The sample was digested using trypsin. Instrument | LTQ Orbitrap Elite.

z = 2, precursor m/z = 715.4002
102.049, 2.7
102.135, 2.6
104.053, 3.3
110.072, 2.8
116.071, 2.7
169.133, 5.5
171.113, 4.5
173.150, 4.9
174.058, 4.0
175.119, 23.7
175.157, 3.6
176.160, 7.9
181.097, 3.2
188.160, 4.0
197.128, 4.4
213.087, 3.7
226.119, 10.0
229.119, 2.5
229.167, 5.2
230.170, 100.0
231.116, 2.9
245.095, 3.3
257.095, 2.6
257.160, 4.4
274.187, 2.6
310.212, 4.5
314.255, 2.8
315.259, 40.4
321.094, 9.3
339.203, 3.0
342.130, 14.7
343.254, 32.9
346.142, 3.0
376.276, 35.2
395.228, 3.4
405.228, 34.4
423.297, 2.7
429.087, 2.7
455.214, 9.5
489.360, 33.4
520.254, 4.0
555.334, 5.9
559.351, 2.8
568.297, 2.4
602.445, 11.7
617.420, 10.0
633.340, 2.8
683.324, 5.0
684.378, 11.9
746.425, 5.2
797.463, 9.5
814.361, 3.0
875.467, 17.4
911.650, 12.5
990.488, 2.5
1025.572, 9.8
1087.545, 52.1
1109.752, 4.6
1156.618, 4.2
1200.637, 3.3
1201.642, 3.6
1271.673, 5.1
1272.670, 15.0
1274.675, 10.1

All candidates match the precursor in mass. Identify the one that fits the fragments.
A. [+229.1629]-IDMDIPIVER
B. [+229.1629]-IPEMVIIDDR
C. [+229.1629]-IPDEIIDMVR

C

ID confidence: confident
Ion assignments: 104.05: M immonium | 175.12: y1 | 213.09: int PD | 229.12: int ID | 230.17: whole tag | 231.12: int MV | 257.16: y2-NH3 | 274.19: y2 | 315.26: a1 | 342.13: int PDE | 343.25: b1 | 346.14: int DMV | 405.23: y3 | 455.21: int PDEI | 520.25: y4 | 555.33: b3 | 568.30: int PDEII | 633.34: y5 | 683.32: int PDEIID | 684.38: b4 | 746.43: y6 | 797.46: b5 | 875.47: y7 | 990.49: y8 | 1025.57: b7 | 1087.55: y9 | 1156.62: b8